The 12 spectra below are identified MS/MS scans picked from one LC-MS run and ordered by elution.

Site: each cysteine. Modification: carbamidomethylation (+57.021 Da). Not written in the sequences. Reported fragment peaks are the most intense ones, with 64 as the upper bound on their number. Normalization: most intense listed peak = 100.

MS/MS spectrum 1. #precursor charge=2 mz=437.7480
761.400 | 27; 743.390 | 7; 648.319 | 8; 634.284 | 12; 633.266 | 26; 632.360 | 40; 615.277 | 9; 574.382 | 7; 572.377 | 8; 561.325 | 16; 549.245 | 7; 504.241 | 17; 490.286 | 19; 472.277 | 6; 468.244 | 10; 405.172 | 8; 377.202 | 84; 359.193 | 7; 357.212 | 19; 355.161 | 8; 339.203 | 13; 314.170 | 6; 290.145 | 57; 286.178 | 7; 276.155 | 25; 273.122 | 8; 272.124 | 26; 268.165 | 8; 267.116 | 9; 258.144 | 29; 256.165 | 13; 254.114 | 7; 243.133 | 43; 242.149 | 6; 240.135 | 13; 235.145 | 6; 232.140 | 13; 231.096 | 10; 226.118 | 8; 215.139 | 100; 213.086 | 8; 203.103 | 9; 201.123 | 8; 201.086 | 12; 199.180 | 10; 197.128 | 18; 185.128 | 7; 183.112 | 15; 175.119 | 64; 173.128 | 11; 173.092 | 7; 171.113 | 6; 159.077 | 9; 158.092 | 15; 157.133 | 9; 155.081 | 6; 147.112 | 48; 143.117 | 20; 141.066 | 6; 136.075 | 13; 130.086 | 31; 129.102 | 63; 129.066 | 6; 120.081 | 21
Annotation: 129.10 y1-H2O, 130.09 y1-NH3, 147.11 y1, 157.13 int. AI-CO, 173.09 int. EA-CO, 185.13 int. AI, 201.09 int. EA, 203.10 int. TE-CO, 213.09 int. TE-H2O, 215.14 a2, 231.10 int. TE, 243.13 b2, 254.11 int. EAA-H2O, 256.17 int. AAI, 258.14 y2-H2O, 272.12 int. EAA, 276.16 y2, 286.18 a3, 314.17 b3, 357.21 int. AAIT, 359.19 y3-H2O, 377.20 y3, 472.28 y4-H2O, 490.29 y4, 561.33 y5, 632.36 y6, 743.39 y7-H2O, 761.40 y7
What it could be: {"IEAAITEK": "high, 99%"}
Elemental formula: C38H67N9O14
Error: +0.8 ppm
Organism: Proteus mirabilis
Neutral mass: 873.481 Da

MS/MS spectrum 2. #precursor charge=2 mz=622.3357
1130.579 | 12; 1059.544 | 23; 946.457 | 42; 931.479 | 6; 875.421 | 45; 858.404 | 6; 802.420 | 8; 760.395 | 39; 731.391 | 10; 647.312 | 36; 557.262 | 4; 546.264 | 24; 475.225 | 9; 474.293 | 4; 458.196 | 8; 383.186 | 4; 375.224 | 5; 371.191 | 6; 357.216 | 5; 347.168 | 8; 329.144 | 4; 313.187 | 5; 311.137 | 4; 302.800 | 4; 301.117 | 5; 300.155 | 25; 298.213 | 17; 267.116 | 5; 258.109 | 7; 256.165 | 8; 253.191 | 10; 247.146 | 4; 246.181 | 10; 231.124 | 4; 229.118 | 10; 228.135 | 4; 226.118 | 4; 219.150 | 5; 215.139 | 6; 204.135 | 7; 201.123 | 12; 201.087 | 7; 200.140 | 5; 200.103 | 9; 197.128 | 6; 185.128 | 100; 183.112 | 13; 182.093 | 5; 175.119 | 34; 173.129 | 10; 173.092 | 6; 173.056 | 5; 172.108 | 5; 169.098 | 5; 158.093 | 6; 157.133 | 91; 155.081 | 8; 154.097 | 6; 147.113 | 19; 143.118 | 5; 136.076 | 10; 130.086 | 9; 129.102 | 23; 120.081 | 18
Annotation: 155.08 int. TA-H2O, 157.13 a2, 158.09 y1-NH3, 172.11 int. AQ-CO, 173.06 int. GD, 173.09 int. TA, 175.12 y1, 185.13 b2, 197.13 int. LT-H2O, 200.10 int. AQ, 201.12 int. DL-CO, 215.14 int. LT, 229.12 int. DL, 256.17 int. ALA, 298.21 b3, 300.16 int. LAD, 301.12 int. QGD, 347.17 y3, 371.19 int. ALAD, 458.20 y4-NH3, 475.23 y4, 546.26 y5, 647.31 y6, 760.40 y7, 875.42 y8, 946.46 y9, 1059.54 y10, 1130.58 y11
What it could be: {"IALADLTAQGDR": "high, 99%"}
Elemental formula: C52H90N16O19
Error: +0.0 ppm
Organism: Proteus mirabilis
Neutral mass: 1242.657 Da
Further peaks fit a co-eluting peptide: ALEEAGAEVEVK (2+), giving 147.11 y1, 246.18 y2, 375.22 y3, 474.29 y4, 731.39 y7, 931.48 y9

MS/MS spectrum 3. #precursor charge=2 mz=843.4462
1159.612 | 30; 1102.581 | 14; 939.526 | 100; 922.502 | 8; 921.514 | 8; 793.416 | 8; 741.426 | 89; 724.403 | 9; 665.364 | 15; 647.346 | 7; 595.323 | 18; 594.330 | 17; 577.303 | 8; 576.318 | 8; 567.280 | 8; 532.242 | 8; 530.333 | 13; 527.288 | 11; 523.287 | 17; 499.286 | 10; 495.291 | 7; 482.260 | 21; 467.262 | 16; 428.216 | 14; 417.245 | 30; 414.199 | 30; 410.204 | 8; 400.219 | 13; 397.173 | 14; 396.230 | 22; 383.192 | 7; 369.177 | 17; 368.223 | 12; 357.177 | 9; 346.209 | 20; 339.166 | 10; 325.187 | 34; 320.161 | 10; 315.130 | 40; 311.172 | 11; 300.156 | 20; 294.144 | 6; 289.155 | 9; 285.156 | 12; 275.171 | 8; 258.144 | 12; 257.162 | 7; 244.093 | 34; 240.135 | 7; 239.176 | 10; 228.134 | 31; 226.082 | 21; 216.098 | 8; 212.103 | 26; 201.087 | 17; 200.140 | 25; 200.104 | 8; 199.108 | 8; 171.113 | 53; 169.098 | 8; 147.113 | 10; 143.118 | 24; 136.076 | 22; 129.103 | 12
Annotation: 129.10 y1-H2O, 136.08 immonium Y, 143.12 a2, 147.11 y1, 171.11 b2, 199.11 int. PT, 200.10 int. AQ, 200.14 int. NI-CO, 201.09 int. AE, 212.10 int. PN, 216.10 int. EN-CO, 226.08 int. EN-H2O, 228.13 int. NI, 244.09 int. EN, 257.16 y2-H2O, 258.14 y2-NH3, 275.17 y2, 285.16 int. NIG, 300.16 b3, 315.13 int. AEN, 325.19 int. PNL, 339.17 int. ENI-H2O, 346.21 y3, 357.18 int. ENI, 397.17 b4-NH3, 400.22 y4-NH3, 410.20 int. PTPN, 414.20 b4, 417.25 y4, 428.22 int. AENI, 467.26 int. PNLAA, 499.29 a5, 523.29 int. PTPNL, 527.29 b5, 530.33 y5, 567.28 b6-NH3, 595.32 int. PNLAAQ, 724.40 y7-NH3, 741.43 y7, 921.51 y9-H2O, 922.50 y9-NH3, 939.53 y9, 1102.58 y10, 1159.61 y11
What it could be: {"VAENIGYPTPNLAAQK": "high, 99%"}
Elemental formula: C75H120N20O24
Error: -0.3 ppm
Organism: Proteus mirabilis
Neutral mass: 1684.878 Da

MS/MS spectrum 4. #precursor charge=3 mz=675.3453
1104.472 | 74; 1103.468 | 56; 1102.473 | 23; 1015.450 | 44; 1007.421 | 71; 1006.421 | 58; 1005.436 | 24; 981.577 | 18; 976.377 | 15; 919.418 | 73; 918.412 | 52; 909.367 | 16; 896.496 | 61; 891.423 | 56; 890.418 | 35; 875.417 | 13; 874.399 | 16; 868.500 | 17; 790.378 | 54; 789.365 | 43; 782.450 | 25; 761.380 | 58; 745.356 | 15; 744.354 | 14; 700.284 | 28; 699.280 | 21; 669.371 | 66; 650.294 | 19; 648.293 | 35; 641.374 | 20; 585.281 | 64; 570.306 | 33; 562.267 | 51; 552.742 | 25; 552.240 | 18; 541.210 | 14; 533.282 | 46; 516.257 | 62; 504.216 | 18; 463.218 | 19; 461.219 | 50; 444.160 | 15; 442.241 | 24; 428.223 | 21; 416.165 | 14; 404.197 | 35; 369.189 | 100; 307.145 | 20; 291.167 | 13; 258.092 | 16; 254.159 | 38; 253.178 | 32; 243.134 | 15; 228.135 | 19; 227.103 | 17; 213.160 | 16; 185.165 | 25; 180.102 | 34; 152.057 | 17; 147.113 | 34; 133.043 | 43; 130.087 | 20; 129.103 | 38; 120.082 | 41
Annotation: 129.10 y1-H2O, 130.09 y1-NH3, 147.11 y1, 228.14 int. GAV, 291.17 y3, 428.22 y4, 442.24 b4, 570.31 b6, 641.37 a7, 669.37 b7, 782.45 b8, 789.37 y7, 790.38 b15-NH3++, 868.50 a9, 896.50 b9, 918.41 y8, 1015.45 y9
What it could be: {"RGIDGAVLNIPEEMTHSGK": "high, 99%"}
Elemental formula: C85H142N26O29S
Error: -0.8 ppm
Organism: Proteus mirabilis
Neutral mass: 2023.014 Da

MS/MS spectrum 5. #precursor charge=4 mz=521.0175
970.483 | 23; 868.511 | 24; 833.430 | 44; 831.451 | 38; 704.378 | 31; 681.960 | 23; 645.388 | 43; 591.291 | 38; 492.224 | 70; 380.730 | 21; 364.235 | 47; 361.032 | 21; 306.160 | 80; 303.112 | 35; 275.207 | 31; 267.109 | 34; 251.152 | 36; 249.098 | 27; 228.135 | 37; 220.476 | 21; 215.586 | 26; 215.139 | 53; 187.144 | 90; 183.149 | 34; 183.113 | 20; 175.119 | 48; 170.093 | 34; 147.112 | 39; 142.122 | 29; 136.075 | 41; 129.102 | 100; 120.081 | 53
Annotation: 136.08 immonium Y, 175.12 y1, 306.16 y2, 364.24 b3, 492.22 y4, 591.29 y5, 704.38 y6, 970.48 y8
What it could be: {"LLHYGPSLTEHELVGEMR": "fairly high, 90%"}
Elemental formula: C92H145N25O28S
Error: -0.1 ppm
Organism: Proteus mirabilis
Neutral mass: 2080.041 Da

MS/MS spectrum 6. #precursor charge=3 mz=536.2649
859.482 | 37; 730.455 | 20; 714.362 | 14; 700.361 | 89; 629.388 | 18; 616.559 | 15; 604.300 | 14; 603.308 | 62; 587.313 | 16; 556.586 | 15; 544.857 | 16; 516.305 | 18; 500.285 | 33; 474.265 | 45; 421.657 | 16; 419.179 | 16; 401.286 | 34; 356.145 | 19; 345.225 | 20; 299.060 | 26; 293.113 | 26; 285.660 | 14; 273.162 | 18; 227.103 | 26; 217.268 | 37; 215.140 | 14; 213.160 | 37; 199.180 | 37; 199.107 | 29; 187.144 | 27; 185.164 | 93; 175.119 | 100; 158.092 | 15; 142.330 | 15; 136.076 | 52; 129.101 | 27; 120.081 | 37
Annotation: 136.08 immonium Y, 158.09 y1-NH3, 175.12 y1, 185.16 a2, 199.11 int. PE-CO, 213.16 b2, 227.10 int. PE, 293.11 int. YE, 345.23 y3, 356.15 int. PEE, 474.27 y4, 603.31 y5, 700.36 y6
What it could be: {"VLYEMDGVPEEVAR": "fairly high, 90%"}
Elemental formula: C70H111N17O24S
Error: +1.3 ppm
Organism: Proteus mirabilis
Neutral mass: 1605.773 Da

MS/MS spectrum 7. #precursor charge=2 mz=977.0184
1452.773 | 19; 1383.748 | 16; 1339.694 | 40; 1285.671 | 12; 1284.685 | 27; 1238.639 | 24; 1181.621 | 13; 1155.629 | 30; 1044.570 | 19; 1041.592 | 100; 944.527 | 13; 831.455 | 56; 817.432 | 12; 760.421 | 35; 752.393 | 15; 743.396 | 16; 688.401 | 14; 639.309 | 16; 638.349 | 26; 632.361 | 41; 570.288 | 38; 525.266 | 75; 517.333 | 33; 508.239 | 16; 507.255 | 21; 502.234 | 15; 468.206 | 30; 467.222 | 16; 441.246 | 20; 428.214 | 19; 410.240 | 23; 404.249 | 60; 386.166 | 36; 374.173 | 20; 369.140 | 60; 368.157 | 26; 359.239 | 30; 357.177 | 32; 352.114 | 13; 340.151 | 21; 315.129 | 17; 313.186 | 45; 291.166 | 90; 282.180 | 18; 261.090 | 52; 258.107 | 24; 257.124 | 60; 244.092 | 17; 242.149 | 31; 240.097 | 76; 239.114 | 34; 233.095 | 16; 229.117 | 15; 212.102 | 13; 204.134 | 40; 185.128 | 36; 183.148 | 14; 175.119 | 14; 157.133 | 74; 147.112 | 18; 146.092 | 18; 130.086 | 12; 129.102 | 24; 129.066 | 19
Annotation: 129.10 y1-H2O, 130.09 y1-NH3, 147.11 y1, 157.13 a2, 185.13 b2, 204.13 y2, 212.10 int. NP, 229.12 int. EV, 240.10 int. QE-H2O, 242.15 int. IQ, 244.09 int. EN, 257.12 int. QQ, 258.11 int. QE, 282.18 int. PLA, 291.17 y3, 313.19 b3, 315.13 int. AQD, 357.18 int. QEV, 368.16 int. QQE-H2O, 386.17 int. QQE, 404.25 y4, 410.24 int. PLAQ, 428.21 int. LAQD, 441.25 b4, 517.33 y5, 525.27 int. PLAQD, 570.29 b5, 632.36 y6, 638.35 int. PLAQDI, 743.40 y7-NH3, 760.42 y7, 831.46 y8, 1041.59 y10, 1155.63 y11, 1284.69 y12, 1383.75 y13
What it could be: {"AIQQEVENPLAQDILSGK": "high, 99%"}
Elemental formula: C84H141N23O30
Error: +0.4 ppm
Organism: Proteus mirabilis
Neutral mass: 1952.022 Da
Further peaks fit a co-eluting peptide: MELQITGHNIELTDALR (2+), giving 175.12 y1, 261.09 b2, 359.24 y3, 374.17 b3, 502.23 b4, 688.40 y6, 1044.57 y9, 1181.62 y10, 1238.64 y11, 1339.69 y12, 1452.77 y13

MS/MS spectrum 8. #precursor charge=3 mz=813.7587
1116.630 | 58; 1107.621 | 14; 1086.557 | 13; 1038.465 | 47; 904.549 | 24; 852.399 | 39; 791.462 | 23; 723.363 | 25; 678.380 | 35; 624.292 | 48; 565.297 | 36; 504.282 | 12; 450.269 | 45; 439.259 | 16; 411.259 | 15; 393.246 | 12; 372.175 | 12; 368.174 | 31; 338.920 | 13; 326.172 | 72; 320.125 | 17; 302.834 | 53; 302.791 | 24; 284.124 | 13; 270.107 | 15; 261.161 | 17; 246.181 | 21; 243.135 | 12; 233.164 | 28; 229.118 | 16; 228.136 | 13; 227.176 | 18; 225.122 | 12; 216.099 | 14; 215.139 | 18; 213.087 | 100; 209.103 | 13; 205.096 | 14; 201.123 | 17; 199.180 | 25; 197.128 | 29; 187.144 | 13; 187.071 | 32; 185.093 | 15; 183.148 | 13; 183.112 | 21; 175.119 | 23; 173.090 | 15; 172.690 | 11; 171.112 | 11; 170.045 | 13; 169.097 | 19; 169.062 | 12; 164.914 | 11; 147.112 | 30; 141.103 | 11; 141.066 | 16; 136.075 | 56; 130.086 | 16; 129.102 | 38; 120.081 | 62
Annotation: 120.08 immonium F, 129.10 y1-H2O, 130.09 y1-NH3, 147.11 y1, 197.13 y3++, 246.18 y2, 284.12 int. APD, 320.13 int. DGF, 326.17 int. PDI, 368.17 b3, 393.25 y3, 450.27 y4, 565.30 y5, 624.29 b6, 678.38 y6, 723.36 b7, 791.46 y7, 852.40 b8, 904.55 y8, 1038.47 b10, 1116.63 y10
What it could be: {"VMHAGQVEGELTAPDIIIDGFVK": "high, 99%"}
Elemental formula: C109H175N27O34S
Error: +1.1 ppm
Organism: Proteus mirabilis
Neutral mass: 2438.254 Da

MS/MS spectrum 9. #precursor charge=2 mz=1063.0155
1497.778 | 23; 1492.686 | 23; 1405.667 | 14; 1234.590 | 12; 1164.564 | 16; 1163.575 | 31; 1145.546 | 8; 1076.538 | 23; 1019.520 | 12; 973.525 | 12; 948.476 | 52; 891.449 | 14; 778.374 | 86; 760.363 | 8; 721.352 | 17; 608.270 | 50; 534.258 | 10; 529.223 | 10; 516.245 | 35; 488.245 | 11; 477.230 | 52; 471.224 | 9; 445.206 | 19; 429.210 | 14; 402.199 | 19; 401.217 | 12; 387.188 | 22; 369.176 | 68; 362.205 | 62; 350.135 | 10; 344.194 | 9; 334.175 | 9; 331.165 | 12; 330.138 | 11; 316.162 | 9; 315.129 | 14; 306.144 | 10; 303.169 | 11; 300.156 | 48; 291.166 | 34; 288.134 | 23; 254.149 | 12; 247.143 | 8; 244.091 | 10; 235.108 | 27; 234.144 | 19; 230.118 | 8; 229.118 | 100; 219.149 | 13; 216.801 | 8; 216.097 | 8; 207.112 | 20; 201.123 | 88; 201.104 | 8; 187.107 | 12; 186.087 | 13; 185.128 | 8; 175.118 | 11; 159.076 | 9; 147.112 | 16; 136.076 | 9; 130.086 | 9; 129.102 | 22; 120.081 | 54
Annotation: 120.08 immonium F, 129.10 y1-H2O, 130.09 y1-NH3, 147.11 y1, 159.08 int. AS, 185.13 int. LA, 186.09 int. NA, 187.11 int. VS, 201.12 a2, 207.11 int. SF-CO, 216.10 int. ASG, 219.15 int. FV-CO, 229.12 b2, 234.14 y2, 235.11 int. SF, 244.09 int. DAG, 247.14 int. FV, 288.13 int. ASF-H2O, 291.17 y3, 300.16 b3, 306.14 int. ASF, 330.14 int. SGNA, 334.18 int. SFV, 344.19 y4-H2O, 362.21 y4, 369.18 b4-H2O, 387.19 b4, 477.23 y5, 516.25 b5-H2O, 534.26 b5, 608.27 y6, 721.35 y7, 760.36 y8-H2O, 778.37 y8, 891.45 y9, 948.48 y10, 1019.52 y11, 1076.54 y12, 1145.55 y13-H2O, 1163.58 y13, 1234.59 b14, 1405.67 y16, 1492.69 y17
What it could be: {"DLASFVSGNASGAGIGLMDAGSK": "high, 99%"}
Elemental formula: C89H145N25O33S
Error: +0.3 ppm
Organism: Proteus mirabilis
Neutral mass: 2124.016 Da

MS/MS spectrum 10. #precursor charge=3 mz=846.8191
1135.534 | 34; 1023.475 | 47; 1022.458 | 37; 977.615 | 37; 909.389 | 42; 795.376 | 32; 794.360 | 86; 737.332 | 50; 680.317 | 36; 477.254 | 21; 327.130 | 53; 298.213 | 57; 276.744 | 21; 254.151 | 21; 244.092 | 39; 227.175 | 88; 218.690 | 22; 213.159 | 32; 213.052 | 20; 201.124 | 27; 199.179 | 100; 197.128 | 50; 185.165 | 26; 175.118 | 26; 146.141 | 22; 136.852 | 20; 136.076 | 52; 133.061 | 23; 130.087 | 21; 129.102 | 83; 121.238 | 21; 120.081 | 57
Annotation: 136.08 immonium Y, 175.12 y1, 185.17 int. VI-CO, 199.18 a2, 201.12 int. TV, 213.16 int. VI, 227.18 b2, 298.21 b3, 327.13 int. DNP, 680.32 y6, 794.36 y7, 909.39 y8, 977.62 b11, 1022.46 y9, 1135.53 y10
What it could be: {"LIAVKPAGGIGLLTVILDNPMGYGR": "fairly high, 90%"}
Elemental formula: C116H196N30O31S
Error: -1.9 ppm
Organism: Proteus mirabilis
Neutral mass: 2537.435 Da

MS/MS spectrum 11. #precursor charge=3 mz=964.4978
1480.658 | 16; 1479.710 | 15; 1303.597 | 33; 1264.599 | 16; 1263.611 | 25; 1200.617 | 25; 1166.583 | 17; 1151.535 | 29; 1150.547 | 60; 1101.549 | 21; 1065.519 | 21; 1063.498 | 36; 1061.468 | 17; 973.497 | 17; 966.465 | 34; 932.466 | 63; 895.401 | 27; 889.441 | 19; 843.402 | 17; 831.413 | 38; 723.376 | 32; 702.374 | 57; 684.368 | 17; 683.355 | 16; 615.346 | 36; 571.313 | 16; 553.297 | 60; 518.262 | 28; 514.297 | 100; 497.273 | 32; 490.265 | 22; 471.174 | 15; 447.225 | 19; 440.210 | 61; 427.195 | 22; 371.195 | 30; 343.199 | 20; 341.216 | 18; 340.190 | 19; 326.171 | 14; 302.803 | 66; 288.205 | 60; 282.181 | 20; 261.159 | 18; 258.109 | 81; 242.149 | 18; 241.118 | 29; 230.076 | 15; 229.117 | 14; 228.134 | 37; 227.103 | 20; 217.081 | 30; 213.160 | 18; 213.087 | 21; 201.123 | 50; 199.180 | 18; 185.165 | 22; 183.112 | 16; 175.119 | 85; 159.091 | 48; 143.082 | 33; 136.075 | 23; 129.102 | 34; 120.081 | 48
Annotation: 120.08 immonium F, 143.08 b2, 175.12 y1, 183.11 int. LS-H2O, 185.17 int. VL-CO, 201.12 int. LS, 213.16 int. VL, 217.08 int. SE, 227.10 int. PE, 228.13 int. LN, 229.12 int. DL, 230.08 int. ND, 242.15 int. IQ, 258.11 b3, 261.16 int. LF, 288.21 y2, 341.22 int. IQV, 343.20 a4, 371.20 b4, 447.23 int. ADLF, 490.27 a5, 497.27 y4-NH3, 514.30 y4, 518.26 b5, 615.35 y5, 684.37 y6-H2O, 702.37 y6, 831.41 y7, 843.40 b8-NH3, 932.47 y8, 973.50 b9, 1063.50 y9, 1065.52 y19-NH3++, 1101.55 b10, 1150.55 y10, 1200.62 b11, 1263.61 y11, 1479.71 y13
What it could be: {"AADLFLNDIQVLVSELSMTESTPELR": "high, 99%"}
Elemental formula: C126H207N31O44S
Error: +2.8 ppm
Organism: Proteus mirabilis
Neutral mass: 2890.472 Da

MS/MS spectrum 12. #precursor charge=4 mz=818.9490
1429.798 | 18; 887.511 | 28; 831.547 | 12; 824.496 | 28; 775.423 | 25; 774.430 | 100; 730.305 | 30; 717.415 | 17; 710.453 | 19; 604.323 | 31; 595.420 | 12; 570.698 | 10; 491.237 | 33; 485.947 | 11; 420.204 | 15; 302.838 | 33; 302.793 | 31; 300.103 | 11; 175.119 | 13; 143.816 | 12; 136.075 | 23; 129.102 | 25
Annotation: 136.08 immonium Y, 175.12 y1, 420.20 y3, 491.24 y4, 595.42 b5, 604.32 y5, 710.45 b6, 717.42 y6, 774.43 y7, 824.50 b7, 887.51 y8, 1429.80 b12
What it could be: {"RVLLLDNLSEYIKPGMSIEDVLGIIANMR": "fairly high, 90%"}
Elemental formula: C145H246N38O43S2
Error: -0.1 ppm
Organism: Proteus mirabilis
Neutral mass: 3271.767 Da

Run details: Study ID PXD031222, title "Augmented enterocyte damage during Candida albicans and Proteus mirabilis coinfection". The study covers Candida albicans and Proteus mirabilis HI4320. The sample: strain: HI4320; medium: KBM cell culture medium; treatment: none (unconditioned medium); time: 5 h. Protease: trypsin. Which instrument? Q Exactive HF.